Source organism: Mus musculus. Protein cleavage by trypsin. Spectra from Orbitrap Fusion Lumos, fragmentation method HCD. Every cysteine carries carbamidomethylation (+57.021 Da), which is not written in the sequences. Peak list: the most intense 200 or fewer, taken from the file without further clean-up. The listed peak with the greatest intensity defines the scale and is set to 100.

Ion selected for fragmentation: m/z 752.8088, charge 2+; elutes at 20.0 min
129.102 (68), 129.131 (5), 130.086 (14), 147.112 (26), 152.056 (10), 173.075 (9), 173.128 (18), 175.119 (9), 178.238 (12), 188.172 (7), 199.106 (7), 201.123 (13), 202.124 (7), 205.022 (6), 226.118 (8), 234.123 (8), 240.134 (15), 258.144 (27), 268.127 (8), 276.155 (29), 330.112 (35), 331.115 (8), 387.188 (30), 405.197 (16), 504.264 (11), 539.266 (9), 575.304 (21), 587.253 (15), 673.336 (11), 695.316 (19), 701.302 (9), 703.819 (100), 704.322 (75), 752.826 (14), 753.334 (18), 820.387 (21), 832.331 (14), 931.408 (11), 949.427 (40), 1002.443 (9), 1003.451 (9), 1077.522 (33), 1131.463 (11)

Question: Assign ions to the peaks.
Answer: 147.112 is y1, 276.155 is y2, 405.197 is y3, 504.264 is y4, 575.304 is y5, 820.387 is y7, 949.427 is y8, 1077.522 is y9, 539.266 is y9++, 129.102 is y1-H2O, 130.086 is y1-NH3, 258.144 is y2-H2O, 387.188 is y3-H2O, 931.408 is y8-H2O, 330.112 is b3-H3PO4, 587.253 is b5-H3PO4, 832.331 is b7-H3PO4, 1002.443 is b9-H3PO4, 703.819 is precursor-H3PO4++, 331.115 is b3-H3PO4 isotope, 704.322 is precursor-H3PO4++ isotope, 1003.451 is b9-H3PO4 isotope

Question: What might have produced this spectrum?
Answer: S[Phospho]MEKENMAVEEK, 99%